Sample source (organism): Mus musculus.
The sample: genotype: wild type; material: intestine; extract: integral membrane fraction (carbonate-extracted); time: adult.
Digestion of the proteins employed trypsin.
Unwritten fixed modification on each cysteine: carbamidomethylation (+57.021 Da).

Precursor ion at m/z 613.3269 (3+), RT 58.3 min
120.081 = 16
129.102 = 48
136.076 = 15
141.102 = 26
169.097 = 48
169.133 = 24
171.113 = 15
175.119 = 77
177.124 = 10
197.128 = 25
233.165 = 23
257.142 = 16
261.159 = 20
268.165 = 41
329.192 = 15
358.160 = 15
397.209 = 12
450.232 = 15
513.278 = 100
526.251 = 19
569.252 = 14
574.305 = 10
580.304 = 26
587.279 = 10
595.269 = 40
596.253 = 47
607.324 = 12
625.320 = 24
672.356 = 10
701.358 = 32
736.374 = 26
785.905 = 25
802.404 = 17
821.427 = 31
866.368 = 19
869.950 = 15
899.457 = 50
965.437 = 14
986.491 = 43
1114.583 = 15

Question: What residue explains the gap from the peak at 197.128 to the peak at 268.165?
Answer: Measured gap 71.037 versus residue mass 71.037: a match to alanine (A).

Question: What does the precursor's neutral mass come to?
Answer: Computed: 1836.959 Da. Method: (m/z − 1.00728) × 3.

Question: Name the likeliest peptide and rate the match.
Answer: VPAVEEVKSPTSTPSPGR
Posterior probability: 99%

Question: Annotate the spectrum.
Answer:
y5+	513.278
y1+	175.119
y9+	899.457
internal-PA	169.097
y10+	986.491
b3+	268.165
y7+	701.358
y16++	821.427
y17+++	580.304
y14++	736.374
internal-PA-CO	141.102
b2+	197.128
y15++	785.905
a2+	169.133
b6+	625.320
internal-PAVEE	526.251
y8+	802.404
y5++	257.142
y9++	450.232
internal-VEE	358.160
internal-AV	171.113
y11+	1114.583
y3+	329.192
y17++	869.950
y12++	607.324
internal-PAVE	397.209